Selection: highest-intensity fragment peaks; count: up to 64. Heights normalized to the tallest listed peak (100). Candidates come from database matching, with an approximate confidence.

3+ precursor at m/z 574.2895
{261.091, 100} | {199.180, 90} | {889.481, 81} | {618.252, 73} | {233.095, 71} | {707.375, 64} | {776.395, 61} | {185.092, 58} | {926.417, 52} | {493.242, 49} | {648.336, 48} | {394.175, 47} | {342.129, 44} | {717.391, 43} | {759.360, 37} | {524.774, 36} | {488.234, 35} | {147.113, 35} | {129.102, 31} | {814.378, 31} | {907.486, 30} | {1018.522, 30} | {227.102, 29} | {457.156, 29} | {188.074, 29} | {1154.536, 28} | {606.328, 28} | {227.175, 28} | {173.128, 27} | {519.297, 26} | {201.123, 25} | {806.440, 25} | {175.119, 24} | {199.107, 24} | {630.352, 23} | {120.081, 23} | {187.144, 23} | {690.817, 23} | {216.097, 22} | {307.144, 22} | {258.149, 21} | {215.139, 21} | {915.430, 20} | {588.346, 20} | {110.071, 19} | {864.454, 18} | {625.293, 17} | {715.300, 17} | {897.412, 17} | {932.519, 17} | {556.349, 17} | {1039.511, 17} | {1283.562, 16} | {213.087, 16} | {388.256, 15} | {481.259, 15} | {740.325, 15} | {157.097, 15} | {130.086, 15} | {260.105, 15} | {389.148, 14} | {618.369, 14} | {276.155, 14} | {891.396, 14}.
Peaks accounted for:
147.11  y1
307.14  y2
394.18  y3
493.24  y4
606.33  y5
707.38  y6
806.44  y7
907.49  y8
618.25  b5
715.30  b6
814.38  b7
915.43  b8
129.10  y1-H2O
130.09  y1-NH3
889.48  y8-H2O
227.10  b2-NH3
897.41  b8-H2O
First choice: KDQMDPVTVTLVSC[Carbamidomethyl]K
Chance of being right: 0.99
Modifications: carbamidomethylation on C14 | Molecular formula: C72H125N19O25S2 | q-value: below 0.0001 | Neutral mass: 1719.847 Da | Residues the ladder does not order: K1-D5
Probably mixed in: LLDPEDISVDHPDEK, 3+, precursor 574.61. Ions: b2 227.18, y2 276.16, y4 488.23, y5 625.29, y6 740.33, y8 926.42, y10 1154.54

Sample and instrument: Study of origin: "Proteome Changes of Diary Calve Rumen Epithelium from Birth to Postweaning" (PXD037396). Species: Bos taurus. Conditions of this sample: strain: Holstein; material: rumen epithelium. The proteins underwent trypsin digestion. Run on Q Exactive HF, fragmented with HCD.